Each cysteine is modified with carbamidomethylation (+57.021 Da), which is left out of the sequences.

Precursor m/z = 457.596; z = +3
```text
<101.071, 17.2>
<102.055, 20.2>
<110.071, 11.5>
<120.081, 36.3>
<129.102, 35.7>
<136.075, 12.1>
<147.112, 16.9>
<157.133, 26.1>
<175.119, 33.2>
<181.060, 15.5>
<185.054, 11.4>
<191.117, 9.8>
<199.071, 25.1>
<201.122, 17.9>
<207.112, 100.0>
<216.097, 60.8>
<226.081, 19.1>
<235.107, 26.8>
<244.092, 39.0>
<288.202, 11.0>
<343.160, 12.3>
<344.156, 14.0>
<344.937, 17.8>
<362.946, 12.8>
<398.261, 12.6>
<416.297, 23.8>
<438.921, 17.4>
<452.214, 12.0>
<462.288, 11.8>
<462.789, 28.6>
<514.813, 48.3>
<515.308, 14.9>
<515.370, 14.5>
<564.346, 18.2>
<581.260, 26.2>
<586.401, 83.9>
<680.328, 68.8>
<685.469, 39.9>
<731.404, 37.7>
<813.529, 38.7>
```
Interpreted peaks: 175.119 y1 | 416.297 y3 | 515.370 y4 | 586.401 y5 | 685.469 y6 | 813.529 y7 | 514.813 y9++ | 564.346 y10++ | 244.092 b2 | 343.160 b3 | 226.081 b2-H2O | 216.097 a2 | 344.156 internal-SQQ | 101.071 imm Q | 102.055 imm E
Best match: NEVSQQVAVLKR, secure
Modifications: none
Elemental formula: C58H103N19O19
Calculated mass: 1369.7678 Da
Matched intensity: 44%
Backbone bonds with an ion: 8 of 11
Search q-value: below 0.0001
Protein match: Serine--tRNA ligase (serS, A0ABM5M3A6)
Protein's organism: Bacillus atrophaeus
Stretches of unproven order: N1-E2, S4-Q5, L10-K11

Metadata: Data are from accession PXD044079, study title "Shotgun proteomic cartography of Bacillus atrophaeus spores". The biological material was derived from Bacillus atrophaeus ATCC 9372. Experimental condition: strain: ATCC 9372; material: spores; extract: SDS-PAGE single band, trypsin digest. The protease here was trypsin. MS used: Q Exactive HF.